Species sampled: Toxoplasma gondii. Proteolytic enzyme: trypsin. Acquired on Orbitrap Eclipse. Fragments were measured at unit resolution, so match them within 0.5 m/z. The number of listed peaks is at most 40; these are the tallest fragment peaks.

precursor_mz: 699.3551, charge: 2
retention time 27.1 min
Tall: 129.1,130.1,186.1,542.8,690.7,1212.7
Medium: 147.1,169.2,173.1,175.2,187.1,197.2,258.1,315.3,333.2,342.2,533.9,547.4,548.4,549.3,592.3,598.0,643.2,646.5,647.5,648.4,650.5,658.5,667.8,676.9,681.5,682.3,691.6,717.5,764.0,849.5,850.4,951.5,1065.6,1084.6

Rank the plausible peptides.
LTVDDHAQETLR (firm)

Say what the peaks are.
ion	m/z
y1+	175.2
b2-H2O+	197.2
y9-H2O++	533.9
y9++	542.8
y11++	643.2
y5+	646.5
b6+	681.5
p-H2O++	690.7
y6+	717.5
y8-H2O+	951.5
y9+	1084.6

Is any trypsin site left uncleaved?
It has none.

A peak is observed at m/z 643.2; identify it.
For m/z 643.2, the assignment is y11++: the last 11 residues (TVDDHAQETLR), charge 2+.